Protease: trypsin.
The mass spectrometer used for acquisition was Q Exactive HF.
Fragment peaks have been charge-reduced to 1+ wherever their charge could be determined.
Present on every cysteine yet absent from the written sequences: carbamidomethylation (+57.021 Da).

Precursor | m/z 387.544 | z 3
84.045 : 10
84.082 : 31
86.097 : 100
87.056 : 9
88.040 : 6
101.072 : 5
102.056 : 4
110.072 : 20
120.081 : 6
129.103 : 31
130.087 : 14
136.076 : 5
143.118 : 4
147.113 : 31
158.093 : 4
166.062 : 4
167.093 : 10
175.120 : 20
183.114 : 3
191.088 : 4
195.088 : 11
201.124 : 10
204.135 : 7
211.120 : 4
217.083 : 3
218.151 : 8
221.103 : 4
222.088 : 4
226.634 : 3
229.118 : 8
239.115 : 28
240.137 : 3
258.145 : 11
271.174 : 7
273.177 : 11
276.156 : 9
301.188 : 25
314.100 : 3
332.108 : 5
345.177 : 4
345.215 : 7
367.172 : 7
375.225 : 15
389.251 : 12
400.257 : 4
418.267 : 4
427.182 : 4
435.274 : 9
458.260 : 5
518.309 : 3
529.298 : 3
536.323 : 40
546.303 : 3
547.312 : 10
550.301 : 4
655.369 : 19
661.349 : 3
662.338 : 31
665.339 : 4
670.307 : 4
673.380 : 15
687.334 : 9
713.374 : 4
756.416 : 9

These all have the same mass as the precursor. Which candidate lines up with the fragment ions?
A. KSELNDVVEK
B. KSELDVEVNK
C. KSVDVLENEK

Choose A, KSELNDVVEK. Count of matched b and y ions: 6 for A, 3 for B and 3 for C.

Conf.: almost certain, 99%
Peak annotations:
  147.113 y1 +K
  276.156 y2 +E
  375.225 y3 +V
  345.177 b3 +KSE
  458.260 b4 +L
  687.334 b6 +ND
  129.103 y1-H2O
  130.087 y1-NH3
  258.145 y2-H2O
  670.307 b6-NH3
  84.045 immonium E-H2O
  84.082 immonium K-NH3
  86.097 immonium L/I
  87.056 immonium N
  88.040 immonium D
  102.056 immonium E